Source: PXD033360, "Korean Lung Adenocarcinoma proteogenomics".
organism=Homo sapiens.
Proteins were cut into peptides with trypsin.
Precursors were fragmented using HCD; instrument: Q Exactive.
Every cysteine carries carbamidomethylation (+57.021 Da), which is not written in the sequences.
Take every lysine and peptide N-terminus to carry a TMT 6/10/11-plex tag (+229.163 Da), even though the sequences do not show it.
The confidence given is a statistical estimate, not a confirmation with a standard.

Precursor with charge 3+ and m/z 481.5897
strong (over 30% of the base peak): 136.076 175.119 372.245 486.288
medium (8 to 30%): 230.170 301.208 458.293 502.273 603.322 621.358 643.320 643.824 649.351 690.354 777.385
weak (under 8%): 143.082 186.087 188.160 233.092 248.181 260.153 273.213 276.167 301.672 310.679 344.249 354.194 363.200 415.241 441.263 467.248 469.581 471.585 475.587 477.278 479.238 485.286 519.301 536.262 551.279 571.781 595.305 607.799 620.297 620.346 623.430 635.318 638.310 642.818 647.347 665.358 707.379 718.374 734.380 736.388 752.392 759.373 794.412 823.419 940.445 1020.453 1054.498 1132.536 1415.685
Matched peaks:
| m/z | ion |
|---|---|
| 136.076 | imm. Y |
| 175.119 | y1 |
| 186.087 | internal-AN |
| 230.170 | cleaved tag |
| 260.153 | y4^2 |
| 273.213 | a1 |
| 301.208 | b1 |
| 301.672 | y5-H2O^2 |
| 310.679 | y5^2 |
| 344.249 | a2 |
| 354.194 | y6^2 |
| 372.245 | b2 |
| 415.241 | y3-NH3 |
| 458.293 | a3 |
| 475.587 | precursor-H2O^3 |
| 479.238 | y8^2 |
| 486.288 | b3 |
| 502.273 | y4-NH3 |
| 519.301 | y4 |
| 536.262 | y9^2 |
| 571.781 | y10^2 |
| 603.322 | y5-NH3 |
| 620.346 | y5 |
| 621.358 | a4 |
| 649.351 | b4 |
| 690.354 | y6-NH3 |
| 707.379 | y6 |
| 718.374 | b5-H2O |
| 736.388 | b5 |
| 777.385 | y7-NH3 |
| 794.412 | y7 |
| 823.419 | b6 |
| 940.445 | y8-NH3 |
| 1054.498 | y9-NH3 |
Peptide call: AANYSSTSTRR
Conf.: 99%
Molecular formula: C56[13C]4H100N19[15N]O21 | Calculated monoisotopic mass: 1441.7476 Da | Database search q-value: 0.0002 | Protein's organism: Homo sapiens